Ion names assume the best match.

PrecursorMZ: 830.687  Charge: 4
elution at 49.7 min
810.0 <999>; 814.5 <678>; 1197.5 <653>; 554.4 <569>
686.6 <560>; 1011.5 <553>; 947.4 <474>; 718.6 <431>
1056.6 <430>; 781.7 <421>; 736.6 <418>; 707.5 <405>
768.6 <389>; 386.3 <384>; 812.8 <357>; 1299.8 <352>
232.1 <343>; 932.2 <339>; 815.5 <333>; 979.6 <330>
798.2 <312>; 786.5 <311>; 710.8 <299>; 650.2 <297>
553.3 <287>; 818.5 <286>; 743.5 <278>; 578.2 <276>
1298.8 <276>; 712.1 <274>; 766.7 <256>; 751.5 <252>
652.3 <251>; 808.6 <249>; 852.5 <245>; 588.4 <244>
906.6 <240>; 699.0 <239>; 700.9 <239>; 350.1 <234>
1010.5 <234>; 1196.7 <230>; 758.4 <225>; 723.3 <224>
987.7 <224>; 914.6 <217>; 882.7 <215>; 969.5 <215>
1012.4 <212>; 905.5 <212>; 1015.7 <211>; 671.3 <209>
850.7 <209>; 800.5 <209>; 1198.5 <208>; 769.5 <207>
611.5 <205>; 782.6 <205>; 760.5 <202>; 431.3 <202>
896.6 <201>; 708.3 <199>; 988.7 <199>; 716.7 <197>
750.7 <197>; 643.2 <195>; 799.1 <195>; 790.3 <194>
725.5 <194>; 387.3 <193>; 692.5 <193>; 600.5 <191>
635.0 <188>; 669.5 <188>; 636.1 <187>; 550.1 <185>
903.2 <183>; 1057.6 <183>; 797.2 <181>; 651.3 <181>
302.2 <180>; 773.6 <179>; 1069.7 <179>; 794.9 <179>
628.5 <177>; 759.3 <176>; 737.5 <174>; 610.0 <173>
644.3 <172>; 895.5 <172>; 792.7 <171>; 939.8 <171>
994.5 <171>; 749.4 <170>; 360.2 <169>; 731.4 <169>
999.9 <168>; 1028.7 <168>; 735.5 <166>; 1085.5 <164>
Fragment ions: 588.4 is y6; 814.5 is y8 +PE; 1085.5 is y11 +ATV; 914.6 is y19(2+); 671.3 is b7; 600.5 is b12(2+); 1298.8 is b13 +V; 932.2 is b19(2+); 852.5 is b9-H2O; 386.3 is y4 or b4; 1011.5 is y21(2+) or b31(3+); 815.5 is y8 isotope
Plausible peptides:
1) TKVGDAVKAAEEVPPPSEGLASTATVPETTPAAK, fairly confident
PTMs: none; Matched intensity: 15%; Cleavages seen: 8 of 33; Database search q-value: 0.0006; Organism: Mus musculus

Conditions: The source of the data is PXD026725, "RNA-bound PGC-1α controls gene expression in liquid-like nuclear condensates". Organism(s): Mus musculus. The study asks how the C-terminal domain of the transcriptional coactivator PGC-1α binds RNA and assembles protein complexes in muscle cells. Recombinant His-tagged PGC-1α CTD was used to pull down interacting proteins from C2C12 myotube nuclear extracts, with or without RNase treatment, against no-bait controls; TMT proteomics was also performed. Protein cleavage by trypsin. Fragment masses are of low resolution, good to about 0.5 m/z.